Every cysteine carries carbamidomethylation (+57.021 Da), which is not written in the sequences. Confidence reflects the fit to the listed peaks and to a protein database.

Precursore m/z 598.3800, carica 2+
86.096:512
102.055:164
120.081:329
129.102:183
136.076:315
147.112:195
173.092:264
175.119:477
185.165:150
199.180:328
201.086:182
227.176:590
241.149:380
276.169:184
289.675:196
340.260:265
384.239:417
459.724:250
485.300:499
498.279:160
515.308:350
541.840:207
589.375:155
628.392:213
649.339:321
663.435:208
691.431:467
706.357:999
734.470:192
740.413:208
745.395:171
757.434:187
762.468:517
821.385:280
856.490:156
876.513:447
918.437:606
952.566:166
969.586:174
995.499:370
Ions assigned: 175.119 y(1), 515.308 y(4), 628.392 y(5), 757.434 y(6), 969.586 y(8), 485.300 y(8)²⁺, 541.840 y(9)²⁺, 227.176 b(2), 340.260 b(3), 498.279 y(4)-NH3, 740.413 y(6)-NH3, 952.566 y(8)-NH3, 199.180 a(2), 589.375 precursor-H2O²⁺, 86.096 Imm-L/I, 102.055 Imm-E
Candidates:
1) LLLVEIPSRR | 0.99
Modifications: none; Monoisotopic mass: 1194.7448 Da; Error: +0.5 ppm; Share of listed intensity explained: 37%; Bonds covered: 7 of 9; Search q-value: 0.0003; Residues whose order the peaks leave open: P7-R9
Likely also present: NRLPPLANPDGPFETR/3 at m/z 598.65, with 276.169 y(2), 384.239 b(3), 691.431 b(6), 706.357 y(6), 762.468 b(7), 821.385 y(7), 876.513 b(8), 918.437 y(8)

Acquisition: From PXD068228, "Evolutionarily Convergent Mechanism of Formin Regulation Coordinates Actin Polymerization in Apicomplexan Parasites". This one is from Toxoplasma gondii ME49. Conditions of this sample: strain: ME49; extract: in-gel tryptic digest. Enzyme used for proteolysis: trypsin. Instrument: Orbitrap Eclipse.